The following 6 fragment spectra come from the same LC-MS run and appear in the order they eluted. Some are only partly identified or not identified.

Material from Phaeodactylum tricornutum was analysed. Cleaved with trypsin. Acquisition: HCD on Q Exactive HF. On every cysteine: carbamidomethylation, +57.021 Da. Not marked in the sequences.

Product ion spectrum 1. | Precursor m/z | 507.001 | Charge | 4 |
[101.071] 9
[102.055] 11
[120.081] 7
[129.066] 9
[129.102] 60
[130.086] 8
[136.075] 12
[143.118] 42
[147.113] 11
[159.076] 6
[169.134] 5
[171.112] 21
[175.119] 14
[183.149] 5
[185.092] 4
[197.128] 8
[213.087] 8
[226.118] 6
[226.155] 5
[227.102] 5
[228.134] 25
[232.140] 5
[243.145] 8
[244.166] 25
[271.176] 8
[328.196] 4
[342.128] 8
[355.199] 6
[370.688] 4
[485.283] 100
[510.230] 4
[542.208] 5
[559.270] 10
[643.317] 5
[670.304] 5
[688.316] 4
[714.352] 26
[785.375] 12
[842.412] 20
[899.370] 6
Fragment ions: {"147.11": "y1", "244.17": "y2", "559.27": "y5", "688.32": "y6", "785.38": "y7", "129.10": "y1-H2O", "130.09": "y1-NH3", "226.16": "y2-H2O", "355.20": "y3-H2O", "670.30": "y6-H2O", "102.06": "Imm-E"}
Candidate peptides:
1. KVPDEEANKDLPEGEEPK at M+1	0.90
Monoisotopic mass: 2022.9746 Da

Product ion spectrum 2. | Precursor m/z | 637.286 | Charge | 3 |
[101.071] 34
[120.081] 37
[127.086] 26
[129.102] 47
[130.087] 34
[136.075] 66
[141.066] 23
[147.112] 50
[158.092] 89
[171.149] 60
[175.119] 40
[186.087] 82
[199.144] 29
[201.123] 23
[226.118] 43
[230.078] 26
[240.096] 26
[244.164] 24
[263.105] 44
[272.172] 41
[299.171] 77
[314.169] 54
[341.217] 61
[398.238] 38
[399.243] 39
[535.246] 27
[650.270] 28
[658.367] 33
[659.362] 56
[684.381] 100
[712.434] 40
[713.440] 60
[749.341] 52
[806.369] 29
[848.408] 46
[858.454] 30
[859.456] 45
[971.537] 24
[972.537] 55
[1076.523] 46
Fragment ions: {"175.12": "y1", "272.17": "y2", "806.37": "y6", "158.09": "y1-NH3", "101.07": "Imm-Q", "136.08": "Imm-Y"}
Candidate peptides:
1. AIQDSGMADDVYQENPR at M+1	0.55

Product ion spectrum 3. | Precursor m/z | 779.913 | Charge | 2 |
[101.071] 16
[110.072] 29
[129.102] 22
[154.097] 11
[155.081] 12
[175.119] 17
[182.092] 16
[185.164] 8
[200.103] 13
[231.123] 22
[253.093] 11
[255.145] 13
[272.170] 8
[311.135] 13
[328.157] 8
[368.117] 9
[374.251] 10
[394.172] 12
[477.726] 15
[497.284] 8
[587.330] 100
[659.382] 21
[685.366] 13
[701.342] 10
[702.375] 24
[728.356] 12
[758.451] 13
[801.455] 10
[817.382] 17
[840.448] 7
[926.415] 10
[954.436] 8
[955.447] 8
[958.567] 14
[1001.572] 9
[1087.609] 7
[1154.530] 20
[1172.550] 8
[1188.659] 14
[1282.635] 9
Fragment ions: nothing assigned
Candidate peptides: no confident match

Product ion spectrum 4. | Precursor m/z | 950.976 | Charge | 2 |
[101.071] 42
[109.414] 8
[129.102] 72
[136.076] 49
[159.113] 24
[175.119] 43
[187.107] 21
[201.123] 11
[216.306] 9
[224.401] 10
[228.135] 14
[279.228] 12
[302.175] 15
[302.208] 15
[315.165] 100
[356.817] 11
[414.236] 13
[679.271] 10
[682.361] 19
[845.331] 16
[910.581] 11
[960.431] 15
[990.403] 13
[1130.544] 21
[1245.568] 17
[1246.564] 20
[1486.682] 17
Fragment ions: {"175.12": "y1", "682.36": "y5", "960.43": "y7", "1130.54": "y9", "1245.57": "y10", "187.11": "b2", "315.17": "b3", "414.24": "b4", "159.11": "a2", "228.14": "internal VQ", "101.07": "Imm-Q", "136.08": "Imm-Y", "1246.56": "y10 13C"}
Candidate peptides:
1. SVQVLQDGIYDESYKR at M+1	0.99
Monoisotopic mass: 1898.9374 Da

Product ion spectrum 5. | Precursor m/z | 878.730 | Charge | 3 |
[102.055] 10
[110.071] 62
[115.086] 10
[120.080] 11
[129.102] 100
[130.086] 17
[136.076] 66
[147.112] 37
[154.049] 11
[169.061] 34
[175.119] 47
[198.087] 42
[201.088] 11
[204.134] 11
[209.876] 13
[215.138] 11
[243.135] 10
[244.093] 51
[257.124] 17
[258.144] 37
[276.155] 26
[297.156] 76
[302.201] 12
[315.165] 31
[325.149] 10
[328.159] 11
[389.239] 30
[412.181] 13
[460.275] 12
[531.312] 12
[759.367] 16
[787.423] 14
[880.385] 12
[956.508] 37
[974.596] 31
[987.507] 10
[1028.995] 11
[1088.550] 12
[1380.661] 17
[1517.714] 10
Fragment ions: {"147.11": "y1", "276.16": "y2", "389.24": "y3", "460.28": "y4", "531.31": "y5", "787.42": "y8", "987.51": "y10", "1088.55": "y11", "1380.66": "y13", "1517.71": "y14", "759.37": "y14++", "244.09": "b3", "129.10": "y1-H2O", "130.09": "y1-NH3", "258.14": "y2-H2O", "169.06": "b2-H2O", "325.15": "b4-H2O", "412.18": "b5-H2O", "102.06": "a1", "201.09": "internal AE", "215.14": "internal IE-CO", "243.14": "internal IE", "257.12": "internal AAN", "328.16": "internal AANA", "110.07": "Imm-H", "136.08": "Imm-Y"}
Candidate peptides:
1. EGGVSM[Oxidation]GYGYVHYETAEAANAAIEK at M+1	0.99
Monoisotopic mass: 2632.1751 Da

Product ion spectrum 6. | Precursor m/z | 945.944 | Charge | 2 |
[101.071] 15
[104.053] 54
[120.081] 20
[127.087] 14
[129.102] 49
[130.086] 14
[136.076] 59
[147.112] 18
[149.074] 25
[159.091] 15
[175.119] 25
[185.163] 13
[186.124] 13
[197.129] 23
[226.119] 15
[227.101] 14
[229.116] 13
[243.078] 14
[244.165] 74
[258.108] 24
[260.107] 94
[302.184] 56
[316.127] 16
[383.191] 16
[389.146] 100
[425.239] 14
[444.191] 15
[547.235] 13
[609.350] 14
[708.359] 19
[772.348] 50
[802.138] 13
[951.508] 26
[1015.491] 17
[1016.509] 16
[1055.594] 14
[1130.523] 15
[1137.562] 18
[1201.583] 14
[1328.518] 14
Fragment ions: {"147.11": "y1", "244.17": "y2", "1130.52": "y10", "1201.58": "y11", "260.11": "b2", "389.15": "b3", "129.10": "y1-H2O", "130.09": "y1-NH3", "951.51": "y9-CH4SO", "243.08": "b2-NH3", "383.19": "internal ADPV", "425.24": "internal DPVL", "101.07": "Imm-Q", "104.05": "Imm-M", "159.09": "Imm-W"}
Candidate peptides:
1. MQEWLADPVLM[Oxidation]EADPK at M+2	0.70